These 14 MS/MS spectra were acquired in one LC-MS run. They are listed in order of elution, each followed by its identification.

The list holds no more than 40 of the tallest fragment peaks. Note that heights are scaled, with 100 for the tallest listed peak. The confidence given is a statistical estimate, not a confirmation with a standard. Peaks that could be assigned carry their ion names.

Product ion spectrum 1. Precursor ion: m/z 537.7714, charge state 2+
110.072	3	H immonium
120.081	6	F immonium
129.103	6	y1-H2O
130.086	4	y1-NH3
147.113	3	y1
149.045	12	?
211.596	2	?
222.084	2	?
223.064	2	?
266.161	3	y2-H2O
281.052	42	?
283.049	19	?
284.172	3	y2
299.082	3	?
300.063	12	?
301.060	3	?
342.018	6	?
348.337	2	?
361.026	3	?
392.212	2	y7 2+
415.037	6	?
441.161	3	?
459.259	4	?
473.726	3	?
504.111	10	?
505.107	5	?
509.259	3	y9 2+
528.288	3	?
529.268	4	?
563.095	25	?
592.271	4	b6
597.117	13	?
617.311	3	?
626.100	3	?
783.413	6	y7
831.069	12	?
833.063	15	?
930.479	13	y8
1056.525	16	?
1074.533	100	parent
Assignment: GSFGKDQAHK, highly likely
Intensity explained: 40%

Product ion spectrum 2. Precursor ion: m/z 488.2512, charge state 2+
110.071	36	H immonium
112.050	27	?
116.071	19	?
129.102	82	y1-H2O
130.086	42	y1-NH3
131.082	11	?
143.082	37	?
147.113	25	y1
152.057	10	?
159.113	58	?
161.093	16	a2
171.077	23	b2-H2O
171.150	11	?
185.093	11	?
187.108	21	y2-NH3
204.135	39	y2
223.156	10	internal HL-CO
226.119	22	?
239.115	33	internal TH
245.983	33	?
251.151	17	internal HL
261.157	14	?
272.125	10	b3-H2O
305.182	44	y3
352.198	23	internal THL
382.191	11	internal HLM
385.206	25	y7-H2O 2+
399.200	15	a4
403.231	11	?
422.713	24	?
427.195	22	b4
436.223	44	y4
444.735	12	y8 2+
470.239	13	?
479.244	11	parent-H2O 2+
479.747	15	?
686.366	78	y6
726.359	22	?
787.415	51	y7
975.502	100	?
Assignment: STTHLMTGK, almost certain
Intensity explained: 61%

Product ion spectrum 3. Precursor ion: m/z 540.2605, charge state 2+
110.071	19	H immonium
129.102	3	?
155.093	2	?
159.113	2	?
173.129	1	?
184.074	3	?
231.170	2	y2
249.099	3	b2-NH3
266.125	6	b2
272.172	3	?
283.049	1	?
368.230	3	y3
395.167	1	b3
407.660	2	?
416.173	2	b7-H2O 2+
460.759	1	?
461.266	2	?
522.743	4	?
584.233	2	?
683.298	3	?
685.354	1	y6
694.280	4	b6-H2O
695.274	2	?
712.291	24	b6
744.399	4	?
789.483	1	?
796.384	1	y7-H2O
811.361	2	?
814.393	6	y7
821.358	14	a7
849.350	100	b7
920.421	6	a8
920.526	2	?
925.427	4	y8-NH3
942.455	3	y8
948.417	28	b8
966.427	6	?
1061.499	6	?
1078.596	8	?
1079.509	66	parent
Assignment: HQESTEHVL, almost certain
Intensity explained: 84%

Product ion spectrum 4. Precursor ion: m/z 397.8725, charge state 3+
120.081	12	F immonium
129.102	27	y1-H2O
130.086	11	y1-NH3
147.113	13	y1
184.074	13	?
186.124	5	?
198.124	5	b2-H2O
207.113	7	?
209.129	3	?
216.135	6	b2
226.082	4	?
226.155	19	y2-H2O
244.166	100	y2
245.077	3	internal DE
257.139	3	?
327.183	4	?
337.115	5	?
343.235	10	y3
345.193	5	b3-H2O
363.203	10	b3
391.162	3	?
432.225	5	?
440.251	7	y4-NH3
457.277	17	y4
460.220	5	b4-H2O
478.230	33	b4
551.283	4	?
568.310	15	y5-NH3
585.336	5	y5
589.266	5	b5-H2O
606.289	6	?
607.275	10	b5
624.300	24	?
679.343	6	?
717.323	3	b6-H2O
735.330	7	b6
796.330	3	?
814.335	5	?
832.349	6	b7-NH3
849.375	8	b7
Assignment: KSFDEQNVPK, almost certain
Intensity explained: 77%

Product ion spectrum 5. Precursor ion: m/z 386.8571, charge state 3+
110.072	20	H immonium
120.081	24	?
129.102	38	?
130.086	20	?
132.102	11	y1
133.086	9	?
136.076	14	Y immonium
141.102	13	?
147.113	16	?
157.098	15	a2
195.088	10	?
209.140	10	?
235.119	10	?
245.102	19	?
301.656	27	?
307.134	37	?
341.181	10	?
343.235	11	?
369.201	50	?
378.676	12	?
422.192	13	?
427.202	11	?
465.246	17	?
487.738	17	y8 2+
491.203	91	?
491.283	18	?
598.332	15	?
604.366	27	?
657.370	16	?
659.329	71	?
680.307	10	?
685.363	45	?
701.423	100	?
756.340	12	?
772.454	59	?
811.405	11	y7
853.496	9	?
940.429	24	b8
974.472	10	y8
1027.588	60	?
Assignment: SPYSRPHDSL, highly likely
Intensity explained: 12%

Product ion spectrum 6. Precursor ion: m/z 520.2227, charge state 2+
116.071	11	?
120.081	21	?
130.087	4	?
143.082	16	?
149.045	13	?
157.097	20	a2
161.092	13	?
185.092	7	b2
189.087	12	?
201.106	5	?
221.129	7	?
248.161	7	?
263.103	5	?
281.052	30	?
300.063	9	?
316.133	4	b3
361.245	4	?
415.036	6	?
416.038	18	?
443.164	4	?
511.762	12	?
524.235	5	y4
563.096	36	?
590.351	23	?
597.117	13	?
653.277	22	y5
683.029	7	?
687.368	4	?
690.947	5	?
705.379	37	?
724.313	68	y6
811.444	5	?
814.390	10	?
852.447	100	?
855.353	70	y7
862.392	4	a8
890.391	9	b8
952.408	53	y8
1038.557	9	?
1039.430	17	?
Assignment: SPMAERSMM, almost certain
Intensity explained: 36%
Probable second peptide in the scan: STFDTQITK, 2+, precursor 520.77. Ions: b2 189.087, y2 248.161, y3 361.245, y5 590.351, y6 705.379, y7 852.447

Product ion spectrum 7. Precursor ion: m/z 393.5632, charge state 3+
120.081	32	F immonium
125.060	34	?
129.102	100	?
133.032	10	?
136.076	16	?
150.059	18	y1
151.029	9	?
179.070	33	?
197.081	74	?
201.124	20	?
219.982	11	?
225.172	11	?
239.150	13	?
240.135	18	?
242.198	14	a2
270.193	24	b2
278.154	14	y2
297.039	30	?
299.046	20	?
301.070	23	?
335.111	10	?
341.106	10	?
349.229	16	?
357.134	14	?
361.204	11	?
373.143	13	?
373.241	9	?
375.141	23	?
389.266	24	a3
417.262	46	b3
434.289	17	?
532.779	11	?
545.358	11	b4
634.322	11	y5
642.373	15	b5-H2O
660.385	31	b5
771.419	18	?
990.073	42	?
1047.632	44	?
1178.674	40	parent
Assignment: RIFKDLQKM, almost certain
Intensity explained: 30%

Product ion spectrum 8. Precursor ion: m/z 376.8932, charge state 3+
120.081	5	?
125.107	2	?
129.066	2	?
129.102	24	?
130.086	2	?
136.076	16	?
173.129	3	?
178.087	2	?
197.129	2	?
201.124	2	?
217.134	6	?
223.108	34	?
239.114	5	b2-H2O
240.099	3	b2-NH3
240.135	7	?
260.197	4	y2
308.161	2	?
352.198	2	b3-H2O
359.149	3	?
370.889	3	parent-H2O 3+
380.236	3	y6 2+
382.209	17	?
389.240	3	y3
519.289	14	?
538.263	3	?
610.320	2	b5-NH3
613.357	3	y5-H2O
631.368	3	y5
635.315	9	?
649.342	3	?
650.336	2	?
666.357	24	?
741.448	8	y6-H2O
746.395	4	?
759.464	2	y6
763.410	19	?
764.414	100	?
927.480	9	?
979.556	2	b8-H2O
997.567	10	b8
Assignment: QQIKELEKL, highly likely
Intensity explained: 15%

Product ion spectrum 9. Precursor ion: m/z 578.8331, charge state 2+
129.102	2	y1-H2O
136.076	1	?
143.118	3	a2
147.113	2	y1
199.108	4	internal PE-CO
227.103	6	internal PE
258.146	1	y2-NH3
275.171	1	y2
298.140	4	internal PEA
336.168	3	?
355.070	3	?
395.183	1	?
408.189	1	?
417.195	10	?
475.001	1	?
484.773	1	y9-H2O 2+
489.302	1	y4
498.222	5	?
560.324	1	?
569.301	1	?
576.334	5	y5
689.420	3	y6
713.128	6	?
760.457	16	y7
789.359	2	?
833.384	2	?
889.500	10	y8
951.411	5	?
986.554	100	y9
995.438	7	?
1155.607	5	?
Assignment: AVPEALSTIQK, almost certain
Intensity explained: 74%

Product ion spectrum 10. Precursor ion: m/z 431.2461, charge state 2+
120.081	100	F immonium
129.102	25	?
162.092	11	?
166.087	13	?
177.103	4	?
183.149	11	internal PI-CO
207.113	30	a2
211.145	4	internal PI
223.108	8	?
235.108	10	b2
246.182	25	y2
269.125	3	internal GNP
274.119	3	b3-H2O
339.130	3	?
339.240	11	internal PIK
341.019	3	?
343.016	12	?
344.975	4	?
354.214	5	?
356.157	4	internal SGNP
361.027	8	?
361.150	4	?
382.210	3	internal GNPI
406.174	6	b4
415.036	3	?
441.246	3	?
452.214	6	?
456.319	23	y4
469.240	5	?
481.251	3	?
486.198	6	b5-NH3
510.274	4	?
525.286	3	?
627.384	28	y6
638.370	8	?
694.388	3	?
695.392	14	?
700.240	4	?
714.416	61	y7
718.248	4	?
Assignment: FSGNPIKV, almost certain
Intensity explained: 67%

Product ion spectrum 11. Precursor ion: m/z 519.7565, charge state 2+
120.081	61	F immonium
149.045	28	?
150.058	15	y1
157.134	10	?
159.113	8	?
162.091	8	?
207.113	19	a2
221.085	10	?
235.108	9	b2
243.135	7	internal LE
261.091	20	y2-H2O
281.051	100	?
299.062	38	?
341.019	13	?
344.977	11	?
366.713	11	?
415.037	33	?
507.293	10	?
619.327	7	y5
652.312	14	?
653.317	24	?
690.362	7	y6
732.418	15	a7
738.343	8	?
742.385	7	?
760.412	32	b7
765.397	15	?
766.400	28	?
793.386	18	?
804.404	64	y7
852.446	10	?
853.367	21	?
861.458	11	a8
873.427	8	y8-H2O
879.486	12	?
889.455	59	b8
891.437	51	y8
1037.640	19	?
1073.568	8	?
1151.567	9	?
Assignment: FSNARALEM, almost certain
Intensity explained: 45%

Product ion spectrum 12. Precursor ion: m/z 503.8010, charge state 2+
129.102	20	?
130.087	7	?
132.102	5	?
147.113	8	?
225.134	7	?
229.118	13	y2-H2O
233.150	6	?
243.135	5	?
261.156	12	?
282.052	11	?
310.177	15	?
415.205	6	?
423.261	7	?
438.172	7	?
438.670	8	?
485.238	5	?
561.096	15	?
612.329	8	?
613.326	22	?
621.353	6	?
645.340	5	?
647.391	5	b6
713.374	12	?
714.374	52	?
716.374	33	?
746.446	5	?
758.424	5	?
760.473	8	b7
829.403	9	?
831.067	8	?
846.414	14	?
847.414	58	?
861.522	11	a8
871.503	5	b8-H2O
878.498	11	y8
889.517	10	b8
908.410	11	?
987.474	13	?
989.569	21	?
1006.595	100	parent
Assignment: KGYGKILEV, highly likely
Intensity explained: 28%

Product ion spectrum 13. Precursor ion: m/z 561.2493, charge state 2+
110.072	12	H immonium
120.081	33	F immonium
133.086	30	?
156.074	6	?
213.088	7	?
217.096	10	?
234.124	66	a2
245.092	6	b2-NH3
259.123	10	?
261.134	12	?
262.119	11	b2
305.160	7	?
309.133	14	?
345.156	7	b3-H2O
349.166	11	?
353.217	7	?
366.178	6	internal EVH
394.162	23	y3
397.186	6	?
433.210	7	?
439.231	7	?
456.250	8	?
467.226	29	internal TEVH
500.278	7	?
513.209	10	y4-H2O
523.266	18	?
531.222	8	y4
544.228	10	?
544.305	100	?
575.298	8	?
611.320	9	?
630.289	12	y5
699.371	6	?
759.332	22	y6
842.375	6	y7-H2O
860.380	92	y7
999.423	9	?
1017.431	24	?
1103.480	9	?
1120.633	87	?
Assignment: NFTEVHPDY, almost certain
Intensity explained: 44%

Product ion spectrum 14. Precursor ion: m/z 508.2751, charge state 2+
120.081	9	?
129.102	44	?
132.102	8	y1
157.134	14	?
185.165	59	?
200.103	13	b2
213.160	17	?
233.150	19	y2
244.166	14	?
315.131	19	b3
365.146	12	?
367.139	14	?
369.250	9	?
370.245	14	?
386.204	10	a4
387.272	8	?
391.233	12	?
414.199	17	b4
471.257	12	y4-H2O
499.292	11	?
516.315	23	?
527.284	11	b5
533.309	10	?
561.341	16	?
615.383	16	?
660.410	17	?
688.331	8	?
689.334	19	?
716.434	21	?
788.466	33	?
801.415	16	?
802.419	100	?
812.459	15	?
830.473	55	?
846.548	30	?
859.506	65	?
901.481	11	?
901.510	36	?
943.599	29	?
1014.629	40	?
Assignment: AQDVIQQTL, highly likely
Intensity explained: 12%
Probable second peptide in the scan: IANTVELRV, 2+, precursor 507.80. Ions: y3 387.272, b5 499.292, y4 516.315, y5 615.383, y6 716.434, y7 830.473, y8 901.510

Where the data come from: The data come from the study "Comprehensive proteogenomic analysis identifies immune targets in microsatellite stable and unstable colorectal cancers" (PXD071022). The specimen is from Homo sapiens. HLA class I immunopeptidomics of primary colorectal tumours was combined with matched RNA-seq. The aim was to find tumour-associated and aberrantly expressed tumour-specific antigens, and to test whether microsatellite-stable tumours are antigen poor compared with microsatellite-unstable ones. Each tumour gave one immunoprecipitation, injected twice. Digestion: none; peptides measured without protease treatment. Note that the instrument was Orbitrap Ascend.